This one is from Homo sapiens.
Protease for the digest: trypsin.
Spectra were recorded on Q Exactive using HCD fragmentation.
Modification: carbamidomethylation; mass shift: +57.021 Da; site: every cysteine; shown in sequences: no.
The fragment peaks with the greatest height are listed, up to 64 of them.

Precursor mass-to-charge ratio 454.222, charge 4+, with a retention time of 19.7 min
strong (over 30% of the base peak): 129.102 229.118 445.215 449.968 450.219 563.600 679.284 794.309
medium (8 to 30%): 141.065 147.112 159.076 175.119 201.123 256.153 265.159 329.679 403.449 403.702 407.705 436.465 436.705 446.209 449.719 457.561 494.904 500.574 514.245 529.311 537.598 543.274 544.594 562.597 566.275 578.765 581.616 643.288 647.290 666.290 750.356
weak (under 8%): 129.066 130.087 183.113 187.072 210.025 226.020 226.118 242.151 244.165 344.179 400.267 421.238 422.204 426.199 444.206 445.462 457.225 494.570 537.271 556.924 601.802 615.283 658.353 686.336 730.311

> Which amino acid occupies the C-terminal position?
It is lysine (K).

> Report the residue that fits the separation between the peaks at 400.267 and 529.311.
Peak-to-peak difference 129.044; matches glutamate (E), residue mass 129.043.

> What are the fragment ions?
y1+: 147.112
y2+: 244.165
y3+: 400.267
y4+: 529.311
y4++: 265.159
y5+: 658.353
y5++: 329.679
y11+++: 457.561
y12++: 750.356
y12+++: 500.574
y13+++: 543.274
y13++++: 407.705
y14+++: 581.616
y14++++: 436.465
b2+: 187.072
b4+: 444.206
b6++: 344.179
b8++: 457.225
b9++: 514.245
b10++: 578.765
b11++: 643.288
y1-H2O+: 129.102
y1-NH3+: 130.087
y4-H2O++: 256.153
b4-H2O+: 426.199
a2+: 159.076
parent-H2O++++: 449.719
parent-NH3++++: 449.968
parent-NH3++++ 13C: 450.219

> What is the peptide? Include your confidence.
ADKESRPENEEERPK
Estimated confidence: very high, 99%